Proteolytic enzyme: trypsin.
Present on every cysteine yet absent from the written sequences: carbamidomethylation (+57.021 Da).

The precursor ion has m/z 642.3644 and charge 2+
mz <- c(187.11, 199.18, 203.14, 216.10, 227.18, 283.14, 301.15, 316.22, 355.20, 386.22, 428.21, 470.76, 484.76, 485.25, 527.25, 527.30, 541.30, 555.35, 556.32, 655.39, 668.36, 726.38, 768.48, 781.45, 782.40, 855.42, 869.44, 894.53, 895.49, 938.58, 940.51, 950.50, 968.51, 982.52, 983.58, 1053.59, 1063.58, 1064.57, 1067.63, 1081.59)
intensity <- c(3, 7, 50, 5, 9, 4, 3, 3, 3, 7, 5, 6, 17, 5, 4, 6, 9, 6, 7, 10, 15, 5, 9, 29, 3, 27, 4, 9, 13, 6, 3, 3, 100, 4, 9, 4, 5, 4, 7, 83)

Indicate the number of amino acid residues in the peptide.
Peptide length = 12 residues.

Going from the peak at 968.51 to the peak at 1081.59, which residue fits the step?
Gap: 113.08 | Match: leucine or isoleucine (L/I) | Residue mass: 113.08

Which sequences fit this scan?
VSNPEKAEIILA, 0.99

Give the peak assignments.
[(187.11, "b2"), (199.18, "int. II-CO"), (203.14, "y2"), (227.18, "int. II"), (283.14, "b3-H2O"), (301.15, "b3"), (316.22, "y3"), (355.20, "int. PEK"), (428.21, "b8 2+"), (484.76, "b9 2+"), (527.25, "b5"), (541.30, "b10 2+"), (668.36, "int. PEKAEI"), (726.38, "b7"), (855.42, "b8"), (940.51, "a9"), (950.50, "b9-H2O"), (968.51, "b9"), (983.58, "y9"), (1053.59, "a10"), (1063.58, "b10-H2O"), (1064.57, "b10-NH3"), (1081.59, "b10")]
Probable second peptide in the scan: SQEGLIVAVGPGR, charge 2, m/z 641.86; its peaks: b2 216.10, y4 386.22, y6 556.32, y7 655.39, y10 938.58, y11 1067.63